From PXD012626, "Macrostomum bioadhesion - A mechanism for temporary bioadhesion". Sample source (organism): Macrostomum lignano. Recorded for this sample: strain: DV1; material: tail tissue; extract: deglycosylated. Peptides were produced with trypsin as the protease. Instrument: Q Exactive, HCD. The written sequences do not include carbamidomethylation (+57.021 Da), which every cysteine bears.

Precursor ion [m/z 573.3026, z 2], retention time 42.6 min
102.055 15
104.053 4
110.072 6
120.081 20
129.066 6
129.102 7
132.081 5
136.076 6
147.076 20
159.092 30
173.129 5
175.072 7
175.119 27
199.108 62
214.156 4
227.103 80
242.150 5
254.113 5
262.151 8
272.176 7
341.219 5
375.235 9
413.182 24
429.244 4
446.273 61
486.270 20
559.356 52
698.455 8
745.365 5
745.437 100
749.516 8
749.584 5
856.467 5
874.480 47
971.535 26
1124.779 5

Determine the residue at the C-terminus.
R (arginine).

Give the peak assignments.
175.12 is y(1) | 262.15 is y(2) | 375.24 is y(3) | 446.27 is y(4) | 559.36 is y(5) | 745.44 is y(6) | 874.48 is y(7) | 971.54 is y(8) | 486.27 is y(8)^2 | 175.07 is b(2) | 429.24 is y(4)-NH3 | 856.47 is y(7)-H2O | 254.11 is b(3)-H2O | 147.08 is a(2) | 199.11 is internal PE-CO | 227.10 is internal PE | 413.18 is internal PEW | 102.06 is imm. E | 159.09 is imm. W

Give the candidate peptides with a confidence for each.
SSPEWIALSR (prob. 0.99)

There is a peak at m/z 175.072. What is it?
What appears at m/z 175.072 is b(2), namely the first 2 residues (SS), charge 1+.